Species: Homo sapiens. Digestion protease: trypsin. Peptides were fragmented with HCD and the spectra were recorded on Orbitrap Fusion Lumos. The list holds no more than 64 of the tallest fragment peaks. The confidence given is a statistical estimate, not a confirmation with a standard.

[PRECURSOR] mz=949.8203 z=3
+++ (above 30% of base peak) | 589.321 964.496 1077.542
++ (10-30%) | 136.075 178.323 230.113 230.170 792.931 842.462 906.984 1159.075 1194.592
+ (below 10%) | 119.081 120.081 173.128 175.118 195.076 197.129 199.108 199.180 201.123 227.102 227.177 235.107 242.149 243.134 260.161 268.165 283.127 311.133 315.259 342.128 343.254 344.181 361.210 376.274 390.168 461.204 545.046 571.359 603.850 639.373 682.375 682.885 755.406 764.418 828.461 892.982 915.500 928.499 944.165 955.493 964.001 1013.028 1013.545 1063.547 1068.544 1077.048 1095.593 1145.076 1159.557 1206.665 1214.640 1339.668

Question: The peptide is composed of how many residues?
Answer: It contains 21 residues.

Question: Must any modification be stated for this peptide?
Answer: Yes, record a TMT 6/10/11-plex tag on the N-terminus and a TMT 6/10/11-plex tag on K6.

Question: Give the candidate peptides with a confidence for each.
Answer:
  [TMT6plex]-IMDPYK[TMT6plex]ASYGVEDPEYAVTQL, confident

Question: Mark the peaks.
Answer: 964.496 = b13(2+) | 1077.542 = b15(2+) | 589.321 = b3 | 906.984 = b12(2+) | 136.075 = immonium Y | 842.462 = b11(2+) | 230.113 = int TQ | 1159.075 = b16(2+) | 792.931 = b10(2+) | 230.170 = whole tag | 1194.592 = b17(2+) | 242.149 = y2-H2O | 227.102 = int PE | 243.134 = y2-NH3 | 764.418 = b9(2+) | 603.850 = b6(2+) | 343.254 = b1 | 639.373 = b7(2+) | 682.885 = b8(2+) | 390.168 = int PEY | 955.493 = b13-H2O(2+) | 1013.028 = b14(2+) | 260.161 = y2 | 361.210 = y3 | 1068.544 = b15-H2O(2+) | 461.204 = int PEYA | 344.181 = y3-NH3 | 315.259 = a1 | 235.107 = int YA | 201.123 = int VT | 199.108 = int PE-CO | 342.128 = int EDP | 755.406 = b9-H2O(2+) | 173.128 = int VT-CO

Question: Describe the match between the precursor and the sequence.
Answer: The error is -2.2 ppm relative to the theoretical m/z of 949.8224.

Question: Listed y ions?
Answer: y2 and y3.

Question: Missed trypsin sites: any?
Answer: The count is 1, after K6.

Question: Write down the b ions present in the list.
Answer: b1, b3, b6, b7, b8, b9, b10, b11, b12, b13, b14, b15, b16 and b17.